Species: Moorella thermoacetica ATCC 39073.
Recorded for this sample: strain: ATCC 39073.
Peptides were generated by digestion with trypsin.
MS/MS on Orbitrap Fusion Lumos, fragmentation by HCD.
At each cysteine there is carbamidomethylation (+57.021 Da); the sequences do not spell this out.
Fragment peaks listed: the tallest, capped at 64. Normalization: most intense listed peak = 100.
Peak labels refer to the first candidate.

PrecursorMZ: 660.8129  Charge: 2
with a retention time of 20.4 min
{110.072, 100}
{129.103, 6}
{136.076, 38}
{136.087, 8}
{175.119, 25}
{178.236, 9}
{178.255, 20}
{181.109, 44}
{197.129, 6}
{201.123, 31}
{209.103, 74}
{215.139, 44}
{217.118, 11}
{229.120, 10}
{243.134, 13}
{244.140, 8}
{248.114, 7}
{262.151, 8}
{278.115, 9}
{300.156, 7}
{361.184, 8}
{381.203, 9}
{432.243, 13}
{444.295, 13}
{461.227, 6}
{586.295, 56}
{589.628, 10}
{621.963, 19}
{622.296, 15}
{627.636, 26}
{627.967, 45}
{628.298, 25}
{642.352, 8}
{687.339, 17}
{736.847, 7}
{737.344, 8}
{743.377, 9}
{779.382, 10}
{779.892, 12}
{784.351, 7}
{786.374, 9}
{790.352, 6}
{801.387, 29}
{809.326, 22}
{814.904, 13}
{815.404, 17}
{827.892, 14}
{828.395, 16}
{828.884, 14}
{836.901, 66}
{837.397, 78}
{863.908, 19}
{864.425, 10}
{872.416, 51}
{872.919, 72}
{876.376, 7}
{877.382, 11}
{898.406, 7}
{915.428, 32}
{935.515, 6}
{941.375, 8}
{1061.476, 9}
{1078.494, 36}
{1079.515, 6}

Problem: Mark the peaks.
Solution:
  136.076 immonium Y
  175.119 y1
  215.139 a2
  243.134 b2
  361.184 y3
  586.295 y5
  687.339 y6
  801.387 y7
  898.406 y8-NH3
  915.428 y8
  1078.494 y9

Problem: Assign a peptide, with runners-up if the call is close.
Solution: EIYNNTPQGER, 99%

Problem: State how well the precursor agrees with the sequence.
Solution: We calculate m/z 660.8126, so the error is +0.5 ppm.

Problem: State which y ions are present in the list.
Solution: y1, y3, y5, y6, y7, y8 and y9.

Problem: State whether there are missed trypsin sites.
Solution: Count: 0.

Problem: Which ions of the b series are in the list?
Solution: b2.